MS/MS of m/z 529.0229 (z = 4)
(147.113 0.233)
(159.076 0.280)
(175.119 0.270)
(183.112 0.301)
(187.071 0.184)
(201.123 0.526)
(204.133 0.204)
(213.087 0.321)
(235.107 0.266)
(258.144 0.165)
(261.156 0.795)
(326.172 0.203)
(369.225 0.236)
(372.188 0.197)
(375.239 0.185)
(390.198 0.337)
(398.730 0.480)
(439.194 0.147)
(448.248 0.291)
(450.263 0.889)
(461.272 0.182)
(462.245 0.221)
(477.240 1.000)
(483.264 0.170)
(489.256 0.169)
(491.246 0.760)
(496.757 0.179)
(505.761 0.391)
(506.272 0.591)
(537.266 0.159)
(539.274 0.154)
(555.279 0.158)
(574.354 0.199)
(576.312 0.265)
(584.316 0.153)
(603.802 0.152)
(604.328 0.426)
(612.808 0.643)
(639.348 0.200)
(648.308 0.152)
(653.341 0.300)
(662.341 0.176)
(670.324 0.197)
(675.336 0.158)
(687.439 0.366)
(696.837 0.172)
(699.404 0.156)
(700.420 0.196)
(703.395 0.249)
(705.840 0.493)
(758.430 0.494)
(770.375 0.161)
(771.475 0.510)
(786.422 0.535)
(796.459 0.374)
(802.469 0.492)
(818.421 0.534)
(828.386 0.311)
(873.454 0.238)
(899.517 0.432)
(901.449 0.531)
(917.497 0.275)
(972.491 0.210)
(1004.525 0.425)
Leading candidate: ADFANRPSIHSVDVLTEGGK, probability 99%
Chemical formula: C91H145N27O31
Theoretical neutral mass: 2112.0600 Da
Error: +1.2 ppm
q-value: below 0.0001
Species: Mytilus edulis
Neutral mass: 2112.062 Da
Stretches of unproven order: A1-D2, F3-I9
Fragment annotation: 147.113 y1, 204.133 y2, 261.156 y3, 390.198 y4, 491.246 y5, 604.328 y6, 703.395 y7, 818.421 y8, 917.497 y9, 1004.525 y10, 187.071 b2, 972.491 b9, 555.279 b10 2+, 705.840 b13 2+, 372.188 y4-H2O, 662.341 y13-H2O 2+, 696.837 b13-H2O 2+, 159.076 a2, 439.194 int(HSVD), 489.256 int(FANR)

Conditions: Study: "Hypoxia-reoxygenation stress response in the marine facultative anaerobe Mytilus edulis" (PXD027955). Sampled organism(s): Mytilus edulis. Experimental condition: material: digestive gland mitochondria; extract: phosphoprotein enrichment; treatment: hypoxia-reoxygenation (10 min anoxia, 15 min reoxygenation). The enzyme used for digestion was trypsin. Spectra from Q Exactive.